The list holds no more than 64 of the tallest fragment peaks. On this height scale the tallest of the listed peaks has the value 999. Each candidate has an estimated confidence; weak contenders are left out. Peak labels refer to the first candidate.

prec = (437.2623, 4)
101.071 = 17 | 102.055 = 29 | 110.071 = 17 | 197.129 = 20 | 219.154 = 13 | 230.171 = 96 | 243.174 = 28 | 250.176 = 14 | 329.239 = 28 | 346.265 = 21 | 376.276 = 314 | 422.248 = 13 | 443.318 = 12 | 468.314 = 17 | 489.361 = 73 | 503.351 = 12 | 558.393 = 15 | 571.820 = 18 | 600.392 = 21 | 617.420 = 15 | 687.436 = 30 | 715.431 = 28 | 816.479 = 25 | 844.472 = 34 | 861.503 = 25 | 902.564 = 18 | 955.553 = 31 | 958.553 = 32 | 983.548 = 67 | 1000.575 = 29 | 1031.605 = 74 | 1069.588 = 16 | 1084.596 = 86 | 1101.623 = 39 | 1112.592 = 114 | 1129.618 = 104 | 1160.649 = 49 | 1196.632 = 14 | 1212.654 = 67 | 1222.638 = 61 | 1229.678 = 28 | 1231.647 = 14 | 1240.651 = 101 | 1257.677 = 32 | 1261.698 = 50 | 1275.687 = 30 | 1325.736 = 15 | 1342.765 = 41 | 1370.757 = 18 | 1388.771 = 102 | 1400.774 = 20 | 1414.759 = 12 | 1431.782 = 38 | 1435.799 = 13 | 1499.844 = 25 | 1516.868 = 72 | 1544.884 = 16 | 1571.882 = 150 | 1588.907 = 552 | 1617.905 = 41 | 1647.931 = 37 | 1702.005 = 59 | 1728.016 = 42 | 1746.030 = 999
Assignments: 376.276 -> y1 +K(tmt), 489.361 -> y2 +I, 617.420 -> y3 +Q, 902.564 -> y5 +RE, 1031.605 -> y6 +E, 1160.649 -> y7 +E, 1261.698 -> y8 +T, 329.239 -> b1 +(tmt)-V, 243.174 -> b2++ +R, 715.431 -> b4 +TE, 844.472 -> b5 +E, 1000.575 -> b6 +R, 1129.618 -> b7 +E, 1257.677 -> b8 +Q, 1370.757 -> b9 +I, 600.392 -> y3-NH3, 571.820 -> y7-H2O++, 1400.774 -> y9-NH3, 468.314 -> b2-NH3, 983.548 -> b6-NH3, 1112.592 -> b7-NH3, 1240.651 -> b8-NH3, 558.393 -> a3, 687.436 -> a4, 816.479 -> a5, 1101.623 -> a7, 1229.678 -> a8, 1342.765 -> a9, 1746.030 -> parent, 101.071 -> Imm-Q, 102.055 -> Imm-E, 230.171 -> cleaved tag
Suggested sequence: (tmt)-VRTEEREQIK(tmt)
Chance of being right: 99%
Other possibilities: none in contention
PTMs: a TMT 6/10/11-plex tag on the N-terminus and a TMT 6/10/11-plex tag on K10
Mass error: -0.0 ppm
Cleavages seen: 9 of 9
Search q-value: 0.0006
Order taken from the database: none

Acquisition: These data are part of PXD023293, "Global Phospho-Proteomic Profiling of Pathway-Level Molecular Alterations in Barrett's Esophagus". Origin (species): Homo sapiens. Experimental condition: material: esophageal biopsy; multiplexed: Barrett's esophagus, paired adjacent normal and non-Barrett's control biopsies. The protease here was trypsin. For these measurements the instrument was Q Exactive HF-X. Fragment m/z values are singly charged equivalents where a charge could be assigned, and as recorded otherwise.